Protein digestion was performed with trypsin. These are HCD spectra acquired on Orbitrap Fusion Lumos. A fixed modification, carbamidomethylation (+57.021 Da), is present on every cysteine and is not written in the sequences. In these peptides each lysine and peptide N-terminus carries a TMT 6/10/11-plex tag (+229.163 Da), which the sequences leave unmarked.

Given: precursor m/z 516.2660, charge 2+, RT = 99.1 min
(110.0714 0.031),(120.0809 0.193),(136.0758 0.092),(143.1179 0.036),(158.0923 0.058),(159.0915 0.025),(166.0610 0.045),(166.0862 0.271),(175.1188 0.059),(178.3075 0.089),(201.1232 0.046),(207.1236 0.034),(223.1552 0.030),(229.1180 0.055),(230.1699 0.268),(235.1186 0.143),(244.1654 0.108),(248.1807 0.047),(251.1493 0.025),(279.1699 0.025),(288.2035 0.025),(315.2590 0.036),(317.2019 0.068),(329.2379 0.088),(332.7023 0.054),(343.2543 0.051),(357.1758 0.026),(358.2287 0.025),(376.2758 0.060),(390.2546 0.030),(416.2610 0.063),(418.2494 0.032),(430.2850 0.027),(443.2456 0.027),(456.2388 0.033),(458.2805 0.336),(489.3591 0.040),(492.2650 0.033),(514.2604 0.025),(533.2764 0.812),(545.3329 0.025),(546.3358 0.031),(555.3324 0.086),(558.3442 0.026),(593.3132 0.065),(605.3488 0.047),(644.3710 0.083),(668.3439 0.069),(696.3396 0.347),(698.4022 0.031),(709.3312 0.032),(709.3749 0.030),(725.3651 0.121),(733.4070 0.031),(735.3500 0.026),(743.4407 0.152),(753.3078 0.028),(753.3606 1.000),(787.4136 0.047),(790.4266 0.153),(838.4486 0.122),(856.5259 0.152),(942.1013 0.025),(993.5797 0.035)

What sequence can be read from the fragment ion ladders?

Neutral precursor mass: 1030.517 Da, from m/z 516.2660 at charge 2+.

Series: b; read from: N-terminus; start: a proton (1.007):
b1 317.2019: +316.1946 = S with the terminal +229.16
b2 418.2494: +101.0475 = T
b3 533.2764: +115.0270 = D
b4 696.3396: +163.0632 = Y
b5 753.3606: +57.0210 = G
The gap from the last b ion to the whole peptide (MH+, less water) is 260.15, which corresponds to a gap consistent with F + L/I

Together the steps give STDYG[260.15], with each open stretch written as its mass.

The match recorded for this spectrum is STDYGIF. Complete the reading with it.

IF accounts for the 260.15 gap (calc. 260.152).
The whole peptide comes to 1030.517 Da, against 1030.517 measured.

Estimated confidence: 0.98
Fragment matches:
* 120.0809 = F immonium
* 136.0758 = Y immonium
* 166.0862 = y(1)
* 230.1699 = tag ion
* 279.1699 = y(2)
* 317.2019 = b(1)
* 390.2546 = a(2)
* 418.2494 = b(2)
* 533.2764 = b(3)
* 668.3439 = a(4)
* 696.3396 = b(4)
* 725.3651 = a(5)
* 735.3500 = b(5)-H2O
* 753.3606 = b(5)